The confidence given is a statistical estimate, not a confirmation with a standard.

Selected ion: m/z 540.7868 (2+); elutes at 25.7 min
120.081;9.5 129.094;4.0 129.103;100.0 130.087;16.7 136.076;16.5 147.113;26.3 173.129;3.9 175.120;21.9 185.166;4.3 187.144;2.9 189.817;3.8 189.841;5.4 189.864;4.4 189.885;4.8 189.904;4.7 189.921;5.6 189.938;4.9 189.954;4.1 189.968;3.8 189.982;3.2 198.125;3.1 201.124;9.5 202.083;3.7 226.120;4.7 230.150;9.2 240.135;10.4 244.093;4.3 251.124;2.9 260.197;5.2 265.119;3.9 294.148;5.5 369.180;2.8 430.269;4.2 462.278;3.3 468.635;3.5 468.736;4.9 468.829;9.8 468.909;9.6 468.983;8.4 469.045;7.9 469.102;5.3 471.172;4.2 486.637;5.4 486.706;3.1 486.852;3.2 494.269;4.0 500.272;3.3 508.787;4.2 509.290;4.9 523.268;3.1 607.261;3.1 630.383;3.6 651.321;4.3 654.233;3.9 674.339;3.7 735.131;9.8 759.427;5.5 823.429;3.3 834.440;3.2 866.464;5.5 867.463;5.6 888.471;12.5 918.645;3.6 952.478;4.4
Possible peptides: {"KEESISLM[Oxidation]K": "high, 99%"}
Calculated monoisotopic mass: 1079.5533 Da; Precursor mass error: +5.3 ppm; Bond coverage: 6 of 8; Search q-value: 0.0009; Precursor neutral mass: 1079.559 Da; Residues the ladder does not order: E3-I5
Matched peaks: 147.113 y1; 294.148 y2; 494.269 y4; 823.429 y7; 952.478 y8; 674.339 b6; 129.103 y1-H2O; 130.087 y1-NH3; 430.269 y4-CH4SO; 630.383 y6-CH4SO; 759.427 y7-CH4SO; 888.471 y8-CH4SO; 240.135 b2-H2O; 369.180 b3-H2O; 230.150 a2; 508.787 precursor-CH4SO(2+); 509.290 precursor-CH4SO(2+)+i

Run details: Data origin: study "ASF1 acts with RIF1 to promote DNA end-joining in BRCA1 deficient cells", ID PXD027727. organism=Homo sapiens. Streptavidin then S-protein tandem affinity purification from NETN lysates; SDS-PAGE, Coomassie bands excised, in-gel trypsin digestion; nano RP-HPLC 5-35% acetonitrile gradient; Q Exactive HF positive mode DDA; Mascot search. Recorded for this sample: strain: HEK293T; material: cells; genotype: SFB tag knock-in at endogenous RIF1 N-terminus; treatment: bait: SFB-RIF1; extract: chromatin fraction, tandem affinity purification. Digestion protease: trypsin. Fragment spectra were generated by HCD and measured on Q Exactive HF.